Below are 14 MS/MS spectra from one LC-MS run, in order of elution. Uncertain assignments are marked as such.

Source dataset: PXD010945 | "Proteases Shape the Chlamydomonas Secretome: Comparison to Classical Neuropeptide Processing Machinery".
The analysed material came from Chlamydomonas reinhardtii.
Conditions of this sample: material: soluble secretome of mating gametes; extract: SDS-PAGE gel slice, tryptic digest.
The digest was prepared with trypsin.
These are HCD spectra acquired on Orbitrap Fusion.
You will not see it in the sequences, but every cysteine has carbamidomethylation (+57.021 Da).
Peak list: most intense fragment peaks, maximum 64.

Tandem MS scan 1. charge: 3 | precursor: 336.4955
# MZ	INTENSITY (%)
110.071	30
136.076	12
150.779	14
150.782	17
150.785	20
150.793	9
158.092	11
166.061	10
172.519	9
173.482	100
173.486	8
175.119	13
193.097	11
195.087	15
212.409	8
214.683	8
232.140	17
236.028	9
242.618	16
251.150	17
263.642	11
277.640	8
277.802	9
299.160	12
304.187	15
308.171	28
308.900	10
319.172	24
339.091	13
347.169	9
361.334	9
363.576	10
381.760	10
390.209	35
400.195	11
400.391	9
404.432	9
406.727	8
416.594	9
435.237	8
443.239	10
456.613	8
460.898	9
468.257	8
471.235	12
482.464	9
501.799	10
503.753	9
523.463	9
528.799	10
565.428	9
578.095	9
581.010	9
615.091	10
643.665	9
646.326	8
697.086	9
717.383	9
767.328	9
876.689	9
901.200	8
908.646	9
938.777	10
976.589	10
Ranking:
- LHGYM[+15.9949]ASGR | 0.99
Monoisotopic mass: 1006.4654 Da
Bond coverage: 7 of 8
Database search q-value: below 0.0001
Protein's organism: Chlamydomonas reinhardtii
Peak labels: 110.071 imm H, 136.076 imm Y, 158.092 y1-NH3, 175.119 y1, 232.140 y2, 251.150 b2, 308.171 b3, 319.172 y3, 390.209 y4, 443.239 a4, 471.235 b4

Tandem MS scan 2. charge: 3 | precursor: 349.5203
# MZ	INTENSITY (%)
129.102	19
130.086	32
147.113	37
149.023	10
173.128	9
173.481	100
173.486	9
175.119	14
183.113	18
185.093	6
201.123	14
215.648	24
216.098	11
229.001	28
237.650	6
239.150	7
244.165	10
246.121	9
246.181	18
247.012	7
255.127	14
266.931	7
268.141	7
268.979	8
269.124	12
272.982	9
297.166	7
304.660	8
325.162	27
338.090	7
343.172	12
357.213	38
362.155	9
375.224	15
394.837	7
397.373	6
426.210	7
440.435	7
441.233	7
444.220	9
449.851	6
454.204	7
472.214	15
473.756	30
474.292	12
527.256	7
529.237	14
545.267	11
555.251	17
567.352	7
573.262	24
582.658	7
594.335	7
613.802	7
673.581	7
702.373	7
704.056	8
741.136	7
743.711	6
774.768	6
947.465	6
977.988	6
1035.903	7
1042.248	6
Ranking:
- ERGETVEVK | 0.99
Monoisotopic mass: 1045.5404 Da
Bond coverage: 6 of 8
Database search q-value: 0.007
Protein's organism: Chlamydomonas reinhardtii
Peak labels: 129.102 y1-H2O, 130.086 y1-NH3, 147.113 y1, 237.650 y4++, 246.181 y2, 268.141 b2-H2O, 269.124 b2-NH3, 325.162 b3-H2O, 343.172 b3, 357.213 y3-H2O, 375.224 y3, 444.220 a4, 454.204 b4-H2O, 472.214 b4, 474.292 y4, 545.267 a5, 555.251 b5-H2O, 573.262 b5

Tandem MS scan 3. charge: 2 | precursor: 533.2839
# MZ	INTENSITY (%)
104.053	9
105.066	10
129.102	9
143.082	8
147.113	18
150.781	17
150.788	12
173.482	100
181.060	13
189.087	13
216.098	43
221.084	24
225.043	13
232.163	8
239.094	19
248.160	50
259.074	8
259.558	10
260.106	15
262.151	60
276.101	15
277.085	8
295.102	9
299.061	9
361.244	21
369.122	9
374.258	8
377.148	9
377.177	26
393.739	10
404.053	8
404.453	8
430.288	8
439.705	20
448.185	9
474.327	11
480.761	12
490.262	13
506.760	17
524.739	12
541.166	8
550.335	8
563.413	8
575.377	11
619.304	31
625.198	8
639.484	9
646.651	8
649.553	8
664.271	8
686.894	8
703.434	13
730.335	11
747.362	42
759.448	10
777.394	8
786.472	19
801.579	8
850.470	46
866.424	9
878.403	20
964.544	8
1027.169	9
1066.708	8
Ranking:
- SQM[+15.9949]QTIITK | 0.99
Monoisotopic mass: 1064.5536 Da
Bond coverage: 7 of 8
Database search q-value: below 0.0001
Protein's organism: Chlamydomonas reinhardtii
Peak labels: 104.053 imm M, 129.102 y1-H2O, 147.113 y1, 216.098 b2, 248.160 y2, 361.244 y3, 377.148 int(M[+15.9949]QT), 474.327 y4, 480.761 y8-H2O++, 575.377 y5, 703.434 y6, 786.472 y7-CH4SO, 850.470 y7

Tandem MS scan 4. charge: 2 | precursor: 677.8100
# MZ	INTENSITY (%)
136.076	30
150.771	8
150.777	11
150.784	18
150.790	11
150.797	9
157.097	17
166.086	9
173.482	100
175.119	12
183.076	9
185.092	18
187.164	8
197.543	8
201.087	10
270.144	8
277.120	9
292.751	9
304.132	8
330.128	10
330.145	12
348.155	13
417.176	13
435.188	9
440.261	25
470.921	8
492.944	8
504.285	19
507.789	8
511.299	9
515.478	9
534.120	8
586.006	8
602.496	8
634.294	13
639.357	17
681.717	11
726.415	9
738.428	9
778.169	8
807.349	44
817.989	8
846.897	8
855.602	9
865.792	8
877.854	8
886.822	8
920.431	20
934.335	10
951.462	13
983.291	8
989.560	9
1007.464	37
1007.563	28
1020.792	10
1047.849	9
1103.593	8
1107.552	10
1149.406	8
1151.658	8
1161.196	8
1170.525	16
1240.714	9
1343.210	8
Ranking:
- SPYSIETSDAER | 0.99
Monoisotopic mass: 1353.6048 Da
Bond coverage: 6 of 11
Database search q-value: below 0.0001
Protein's organism: Chlamydomonas reinhardtii
Peak labels: 136.076 imm Y, 157.097 a2, 175.119 y1, 185.092 b2, 330.145 b3-H2O, 348.155 b3, 417.176 b4-H2O, 435.188 b4, 634.294 y11++, 807.349 y7, 920.431 y8, 1007.464 y9, 1170.525 y10

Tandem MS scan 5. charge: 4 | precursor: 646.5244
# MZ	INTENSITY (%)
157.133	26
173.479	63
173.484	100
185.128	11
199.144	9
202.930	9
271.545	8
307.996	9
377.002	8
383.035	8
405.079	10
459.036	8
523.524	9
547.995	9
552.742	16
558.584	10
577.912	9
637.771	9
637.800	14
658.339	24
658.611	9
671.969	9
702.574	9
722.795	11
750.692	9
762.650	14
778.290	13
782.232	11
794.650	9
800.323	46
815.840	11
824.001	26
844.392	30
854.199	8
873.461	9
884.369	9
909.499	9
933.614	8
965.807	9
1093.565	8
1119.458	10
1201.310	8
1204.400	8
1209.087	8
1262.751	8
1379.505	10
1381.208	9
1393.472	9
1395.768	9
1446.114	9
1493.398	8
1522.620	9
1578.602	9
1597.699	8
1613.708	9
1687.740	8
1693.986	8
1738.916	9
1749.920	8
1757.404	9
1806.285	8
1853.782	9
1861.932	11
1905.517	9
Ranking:
- LADAAMDQHWSTHCDPNNSEQR | 0.90
Monoisotopic mass: 2582.0663 Da
Bond coverage: 7 of 21
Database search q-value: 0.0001
Protein's organism: Chlamydomonas reinhardtii
Peak labels: 157.133 a2, 185.128 b2, 722.795 y12++, 800.323 y20+++, 815.840 y13++, 824.001 y21+++, 844.392 y7, 884.369 y14++, 1119.458 y9

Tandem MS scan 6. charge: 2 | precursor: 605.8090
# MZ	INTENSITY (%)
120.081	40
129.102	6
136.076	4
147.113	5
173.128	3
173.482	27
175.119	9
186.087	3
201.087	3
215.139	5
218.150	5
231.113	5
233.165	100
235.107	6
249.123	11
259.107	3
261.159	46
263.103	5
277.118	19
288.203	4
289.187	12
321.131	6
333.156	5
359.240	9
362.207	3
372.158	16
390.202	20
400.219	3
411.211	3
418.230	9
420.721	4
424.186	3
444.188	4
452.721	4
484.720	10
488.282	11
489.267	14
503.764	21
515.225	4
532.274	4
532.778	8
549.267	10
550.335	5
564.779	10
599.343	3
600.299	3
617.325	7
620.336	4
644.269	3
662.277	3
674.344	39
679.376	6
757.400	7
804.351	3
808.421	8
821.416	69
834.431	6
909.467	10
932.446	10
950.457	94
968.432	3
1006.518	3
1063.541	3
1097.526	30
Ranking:
- IFEFGQAEAAK | 0.99
Monoisotopic mass: 1209.6030 Da
Bond coverage: 10 of 10
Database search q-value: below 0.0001
Protein's organism: Chlamydomonas reinhardtii
Peak labels: 120.081 imm F, 129.102 y1-H2O, 147.113 y1, 186.087 int(GQ), 201.087 int(AE), 218.150 y2, 233.165 a2, 249.123 int(FE-CO), 259.107 int(FE-H2O), 261.159 b2, 277.118 int(FE), 289.187 y3, 333.156 int(FGQ), 362.207 a3, 390.202 b3, 400.219 y4-H2O, 411.211 y8++, 418.230 y4, 424.186 int(FEF), 489.267 y5, 549.267 y10++, 600.299 y6-NH3, 617.325 y6, 674.344 y7, 821.416 y8, 932.446 y9-H2O, 950.457 y9, 1097.526 y10

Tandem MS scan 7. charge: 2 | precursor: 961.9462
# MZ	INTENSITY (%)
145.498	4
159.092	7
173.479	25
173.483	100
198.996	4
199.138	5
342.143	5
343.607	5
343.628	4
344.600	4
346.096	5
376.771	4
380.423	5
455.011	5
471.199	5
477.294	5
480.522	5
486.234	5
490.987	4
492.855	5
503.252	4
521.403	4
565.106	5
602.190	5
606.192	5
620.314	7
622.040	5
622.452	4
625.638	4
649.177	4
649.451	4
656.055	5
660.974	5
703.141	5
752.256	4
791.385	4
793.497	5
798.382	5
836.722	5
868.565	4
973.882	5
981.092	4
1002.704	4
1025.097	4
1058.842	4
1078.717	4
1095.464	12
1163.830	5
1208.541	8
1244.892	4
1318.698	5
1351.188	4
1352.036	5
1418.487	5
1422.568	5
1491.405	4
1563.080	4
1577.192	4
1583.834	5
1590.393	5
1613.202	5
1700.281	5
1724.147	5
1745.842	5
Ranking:
- LAWDASAICSNNPSFGGR | 0.60
Peak labels: 159.092 imm W, 486.234 b4, 620.314 y6, 1095.464 y10, 1208.541 y11

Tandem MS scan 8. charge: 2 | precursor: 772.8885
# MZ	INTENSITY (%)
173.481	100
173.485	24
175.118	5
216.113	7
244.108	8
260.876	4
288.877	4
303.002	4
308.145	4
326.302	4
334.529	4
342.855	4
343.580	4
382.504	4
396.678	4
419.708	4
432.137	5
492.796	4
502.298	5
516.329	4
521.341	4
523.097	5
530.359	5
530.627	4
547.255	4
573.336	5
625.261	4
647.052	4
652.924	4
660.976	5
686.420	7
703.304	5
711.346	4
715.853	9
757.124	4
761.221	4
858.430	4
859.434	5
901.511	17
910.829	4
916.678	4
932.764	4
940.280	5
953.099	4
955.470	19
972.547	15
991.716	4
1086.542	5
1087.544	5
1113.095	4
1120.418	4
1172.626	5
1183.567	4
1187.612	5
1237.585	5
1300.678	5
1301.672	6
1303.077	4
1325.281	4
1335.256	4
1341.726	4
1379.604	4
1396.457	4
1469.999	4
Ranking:
- GWEEAASQLAGQAVK | 0.99
Monoisotopic mass: 1543.7631 Da
Bond coverage: 7 of 14
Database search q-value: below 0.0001
Protein's organism: Chlamydomonas reinhardtii
Peak labels: 216.113 a2, 244.108 b2, 502.298 y5, 573.336 y6, 686.420 y7, 901.511 y9, 972.547 y10, 1172.626 y12, 1301.672 y13

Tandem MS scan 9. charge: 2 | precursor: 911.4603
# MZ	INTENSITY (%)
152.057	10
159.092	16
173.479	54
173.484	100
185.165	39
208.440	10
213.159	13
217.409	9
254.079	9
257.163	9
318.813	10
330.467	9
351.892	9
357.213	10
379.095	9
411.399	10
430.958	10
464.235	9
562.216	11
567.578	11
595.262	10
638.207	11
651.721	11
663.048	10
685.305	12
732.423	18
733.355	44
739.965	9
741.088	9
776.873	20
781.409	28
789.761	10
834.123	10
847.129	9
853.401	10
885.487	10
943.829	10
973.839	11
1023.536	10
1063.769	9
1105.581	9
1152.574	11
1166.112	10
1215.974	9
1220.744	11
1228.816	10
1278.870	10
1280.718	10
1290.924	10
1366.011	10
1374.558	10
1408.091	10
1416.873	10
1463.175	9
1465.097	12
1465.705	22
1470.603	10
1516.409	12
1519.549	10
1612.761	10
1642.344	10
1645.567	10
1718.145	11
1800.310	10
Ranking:
- VIGSPSEEELGFITSEK | 0.90
Monoisotopic mass: 1820.9044 Da
Bond coverage: 7 of 16
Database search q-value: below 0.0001
Protein's organism: Chlamydomonas reinhardtii
Peak labels: 185.165 a2, 213.159 b2, 357.213 b4, 464.235 y4, 685.305 int(PSEEEL), 733.355 y13++, 776.873 y14++, 781.409 y7, 1023.536 y9, 1152.574 y10, 1465.705 y13

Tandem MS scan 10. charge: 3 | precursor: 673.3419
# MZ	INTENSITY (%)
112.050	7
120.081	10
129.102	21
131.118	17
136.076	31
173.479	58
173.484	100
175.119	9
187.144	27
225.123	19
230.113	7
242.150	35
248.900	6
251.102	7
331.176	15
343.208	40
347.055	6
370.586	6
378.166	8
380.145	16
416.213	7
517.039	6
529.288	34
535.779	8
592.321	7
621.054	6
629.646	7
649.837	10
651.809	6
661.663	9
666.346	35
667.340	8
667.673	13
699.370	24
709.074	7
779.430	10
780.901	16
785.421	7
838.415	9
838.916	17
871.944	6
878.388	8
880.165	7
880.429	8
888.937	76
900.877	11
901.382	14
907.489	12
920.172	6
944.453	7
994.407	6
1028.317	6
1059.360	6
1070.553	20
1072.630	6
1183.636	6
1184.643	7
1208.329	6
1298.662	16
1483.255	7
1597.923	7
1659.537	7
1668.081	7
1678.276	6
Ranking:
- LQTDYVDLYQIHWPAR | 0.99
Monoisotopic mass: 2017.0058 Da
Bond coverage: 12 of 15
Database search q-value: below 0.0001
Protein's organism: Chlamydomonas reinhardtii
Peak labels: 136.076 imm Y, 175.119 y1, 225.123 b2-NH3, 230.113 int(QT), 242.150 b2, 343.208 y3, 378.166 int(DYV), 380.145 int(TDY), 529.288 y4, 535.779 y8++, 592.321 y9++, 649.837 y10++, 666.346 y5, 667.340 prec-H2O+++, 667.673 prec-NH3+++, 699.370 y11++, 779.430 y6, 780.901 y12++, 838.415 b13++, 838.916 b13++ M+1, 880.429 y14-NH3++, 888.937 y14++, 907.489 y7, 944.453 y15-NH3++, 1070.553 y8, 1183.636 y9, 1184.643 y9 M+1, 1298.662 y10

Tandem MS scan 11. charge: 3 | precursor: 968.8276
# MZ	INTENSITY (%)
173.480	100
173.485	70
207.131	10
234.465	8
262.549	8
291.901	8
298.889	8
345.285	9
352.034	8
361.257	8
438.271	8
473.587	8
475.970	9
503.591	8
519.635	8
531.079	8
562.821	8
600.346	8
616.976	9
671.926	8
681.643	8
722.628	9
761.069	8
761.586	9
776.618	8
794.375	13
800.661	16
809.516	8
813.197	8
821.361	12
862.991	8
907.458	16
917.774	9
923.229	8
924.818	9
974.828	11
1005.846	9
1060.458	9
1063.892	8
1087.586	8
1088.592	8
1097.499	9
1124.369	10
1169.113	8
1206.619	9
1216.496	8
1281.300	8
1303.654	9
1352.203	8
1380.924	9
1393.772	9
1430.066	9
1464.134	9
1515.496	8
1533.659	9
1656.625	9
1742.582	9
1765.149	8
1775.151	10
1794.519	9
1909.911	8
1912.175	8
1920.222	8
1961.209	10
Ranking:
- IVAEM[+15.9949]YALPVQAGEILIQQGDSGDAATK | 0.60
Peak labels: 794.375 b7, 821.361 y9, 907.458 b8, 1060.458 y11-NH3, 1303.654 y13

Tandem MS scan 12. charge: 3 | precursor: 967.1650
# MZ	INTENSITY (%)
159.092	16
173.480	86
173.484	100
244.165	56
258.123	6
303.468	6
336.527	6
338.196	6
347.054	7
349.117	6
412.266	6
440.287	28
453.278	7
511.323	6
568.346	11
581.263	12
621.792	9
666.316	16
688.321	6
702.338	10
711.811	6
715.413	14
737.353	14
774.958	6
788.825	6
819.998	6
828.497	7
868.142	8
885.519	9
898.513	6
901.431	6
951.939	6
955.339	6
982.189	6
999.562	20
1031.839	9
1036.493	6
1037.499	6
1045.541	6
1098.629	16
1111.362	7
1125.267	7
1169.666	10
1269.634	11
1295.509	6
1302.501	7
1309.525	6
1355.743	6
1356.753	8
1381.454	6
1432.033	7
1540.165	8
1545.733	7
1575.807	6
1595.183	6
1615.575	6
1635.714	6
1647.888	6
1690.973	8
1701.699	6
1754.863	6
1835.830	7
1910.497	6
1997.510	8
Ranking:
- GLPLGSGM[+15.9949]GSSAASAAAAAWAVNGLFGAPVPK | 0.90
Monoisotopic mass: 2898.4698 Da
Bond coverage: 11 of 31
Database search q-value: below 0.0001
Protein's organism: Chlamydomonas reinhardtii
Peak labels: 159.092 imm W, 244.165 y2, 349.117 int(GSGM[+15.9949]), 440.287 y4, 511.323 y5, 568.346 y6, 715.413 y7, 828.497 y8, 885.519 y9, 999.562 y10, 1098.629 y11, 1169.666 y12, 1355.743 y13, 1356.753 y13 M+1

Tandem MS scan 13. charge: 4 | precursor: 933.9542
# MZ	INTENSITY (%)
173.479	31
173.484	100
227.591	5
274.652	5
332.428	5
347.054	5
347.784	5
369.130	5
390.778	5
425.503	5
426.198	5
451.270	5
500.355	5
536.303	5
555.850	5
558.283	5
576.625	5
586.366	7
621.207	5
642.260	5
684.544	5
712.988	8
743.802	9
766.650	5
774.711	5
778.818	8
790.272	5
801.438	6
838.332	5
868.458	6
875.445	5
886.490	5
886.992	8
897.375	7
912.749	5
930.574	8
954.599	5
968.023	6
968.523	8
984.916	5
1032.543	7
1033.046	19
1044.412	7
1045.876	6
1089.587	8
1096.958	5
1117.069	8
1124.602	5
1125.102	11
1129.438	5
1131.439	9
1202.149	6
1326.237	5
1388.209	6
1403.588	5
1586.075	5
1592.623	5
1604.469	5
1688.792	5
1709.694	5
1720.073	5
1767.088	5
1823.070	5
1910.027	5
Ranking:
- DTDRDFFM[+15.9949]SPQEAIEYGLVDAIISKPQM[+15.9949]LQSR | 0.90
Monoisotopic mass: 3731.7811 Da
Bond coverage: 10 of 31
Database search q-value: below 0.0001
Protein's organism: Chlamydomonas reinhardtii
Peak labels: 778.818 b13++, 801.438 y14++, 875.445 y7, 886.490 y16++, 886.992 y16++ M+1, 897.375 b7, 968.023 y17++, 968.523 y17++ M+1, 1032.543 y18++, 1044.412 b8, 1124.602 y20++, 1125.102 y20++ M+1, 1131.439 b9

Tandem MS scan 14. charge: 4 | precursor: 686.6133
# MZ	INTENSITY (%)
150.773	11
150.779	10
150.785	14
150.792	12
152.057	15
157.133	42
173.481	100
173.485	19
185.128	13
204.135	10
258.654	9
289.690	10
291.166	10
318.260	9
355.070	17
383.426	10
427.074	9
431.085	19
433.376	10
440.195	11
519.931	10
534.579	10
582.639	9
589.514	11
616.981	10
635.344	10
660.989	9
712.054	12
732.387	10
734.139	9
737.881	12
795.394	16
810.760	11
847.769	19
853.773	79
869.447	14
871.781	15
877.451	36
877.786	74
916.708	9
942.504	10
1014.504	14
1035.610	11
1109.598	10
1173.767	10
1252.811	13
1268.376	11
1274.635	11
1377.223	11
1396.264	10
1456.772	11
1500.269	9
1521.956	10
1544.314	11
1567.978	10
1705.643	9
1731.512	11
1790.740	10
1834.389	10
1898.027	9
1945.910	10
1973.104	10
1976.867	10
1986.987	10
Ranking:
- LAEEIRPFVVDTVEYLHEALQSGK | 0.90
Monoisotopic mass: 2742.4228 Da
Bond coverage: 10 of 23
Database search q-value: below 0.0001
Protein's organism: Chlamydomonas reinhardtii
Peak labels: 157.133 a2, 185.128 b2, 204.135 y2, 291.166 y3, 635.344 b11++, 732.387 y7, 737.881 y13++, 795.394 y14++, 810.760 y21+++, 853.773 y22+++, 869.447 y8, 877.451 y23+++, 877.786 y23+++ M+1, 1274.635 y11